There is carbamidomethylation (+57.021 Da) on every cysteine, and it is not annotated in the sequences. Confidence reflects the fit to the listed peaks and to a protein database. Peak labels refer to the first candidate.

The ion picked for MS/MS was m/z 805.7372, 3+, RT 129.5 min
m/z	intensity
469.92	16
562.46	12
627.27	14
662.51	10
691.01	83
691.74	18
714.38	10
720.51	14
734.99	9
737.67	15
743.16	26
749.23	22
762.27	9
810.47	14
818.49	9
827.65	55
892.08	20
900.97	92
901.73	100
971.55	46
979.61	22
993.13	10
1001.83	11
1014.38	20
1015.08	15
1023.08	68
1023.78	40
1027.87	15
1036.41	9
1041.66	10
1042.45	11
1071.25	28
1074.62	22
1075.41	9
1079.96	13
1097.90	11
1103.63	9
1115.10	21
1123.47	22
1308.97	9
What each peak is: 810.47 y8, 469.92 y9++, 1123.47 y11, 562.46 y11++, 627.27 y12++, 662.51 y13++, 691.01 y14++, 827.65 y16++, 900.97 y17++, 979.61 y18++, 1023.08 y19++, 1079.96 y20++, 749.23 y21+++, 762.27 b7, 892.08 y17-H2O++, 1074.62 b10-H2O
Likeliest peptide: GLSLSR[+0.9840]FSWGAEGQKPGFGYGGR, 0.90
Molecular formula: C109H159N31O32
Explained intensity: 51%
Backbone bonds with an ion: 12 of 22
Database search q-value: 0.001
Protein: Myelin basic protein (MBP, P02687)
Protein positions: 107-129
Species: Bos taurus
Measured neutral mass: 2414.190 Da
Residues the ladder does not order: G1-L2, S8-W9, G13-Q14, P16-R23

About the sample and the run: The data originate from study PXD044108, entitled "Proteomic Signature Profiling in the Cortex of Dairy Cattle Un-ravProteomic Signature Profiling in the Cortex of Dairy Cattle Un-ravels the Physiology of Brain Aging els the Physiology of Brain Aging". The sample comes from Bos taurus. Experimental condition: material: brain cortex; health: healthy; treatment: adult (7-12 years). Protein digestion was performed with trypsin. Mass spectrometer LTQ Orbitrap, fragmentation CID. Fragment tolerance: 0.5 m/z.